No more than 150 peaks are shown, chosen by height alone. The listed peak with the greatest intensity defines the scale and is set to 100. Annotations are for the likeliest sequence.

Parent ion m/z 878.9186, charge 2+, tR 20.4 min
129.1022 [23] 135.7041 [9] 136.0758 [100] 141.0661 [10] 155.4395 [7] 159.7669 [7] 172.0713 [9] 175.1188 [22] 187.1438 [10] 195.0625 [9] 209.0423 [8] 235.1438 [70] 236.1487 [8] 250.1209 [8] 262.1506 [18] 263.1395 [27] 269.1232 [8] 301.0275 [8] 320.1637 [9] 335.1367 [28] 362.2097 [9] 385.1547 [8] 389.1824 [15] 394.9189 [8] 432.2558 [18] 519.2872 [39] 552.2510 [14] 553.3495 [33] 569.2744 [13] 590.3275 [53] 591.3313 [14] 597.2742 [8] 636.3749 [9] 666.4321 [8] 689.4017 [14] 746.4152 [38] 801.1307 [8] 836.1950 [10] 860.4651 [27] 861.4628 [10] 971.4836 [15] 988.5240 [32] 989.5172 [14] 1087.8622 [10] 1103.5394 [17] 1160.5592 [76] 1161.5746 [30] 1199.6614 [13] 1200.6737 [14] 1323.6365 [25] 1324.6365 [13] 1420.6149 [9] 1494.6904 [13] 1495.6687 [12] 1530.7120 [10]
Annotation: 175.12 -> y1 +R | 262.15 -> y2 +S | 432.26 -> y4 +GL | 519.29 -> y5 +S | 590.33 -> y6 +A | 689.40 -> y7 +V | 746.42 -> y8 +G | 860.47 -> y9 +N | 988.52 -> y10 +Q | 1103.54 -> y11 +D | 1160.56 -> y12 +G | 1323.64 -> y13 +Y | 1494.69 -> y15 +GN | 263.14 -> b2 +VY | 320.16 -> b3 +G | 597.27 -> b5 +NY | 1495.67 -> b15 | 971.48 -> y10-NH3 | 235.14 -> a2 | 569.27 -> a5 | 172.07 -> int. GN | 335.14 -> int. YGN | 136.08 -> Y immonium | 236.15 -> a2 iso1 | 591.33 -> y6 iso1 | 861.46 -> y9 iso1 | 1324.64 -> y13 iso1
Sequence: VYGNYGDQNGVASGLSR
Reliability: 99%
PTMs: none
Elemental formula: C74H113N23O27
Monoisotopic mass: 1755.8176 Da
Backbone bonds with an ion: 14 of 16
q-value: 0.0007
Protein match: 2-oxoacid:ferredoxin oxidoreductase, beta subunit (forB, A0A0K2G8D4)
Protein positions: 94-110
Termini: one end was not made by the enzyme

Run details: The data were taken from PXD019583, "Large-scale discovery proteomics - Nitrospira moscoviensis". Source species: Nitrospira moscoviensis. Sample conditions: strain: M-1; genome: NZ_CP011801.1; material: cells; medium: NOB mineral salts medium with nitrite; setting: membrane bioreactor, steady state; extract: membrane protein fraction (DDM solubilised). Enzyme used for proteolysis: trypsin. MS used: Q Exactive.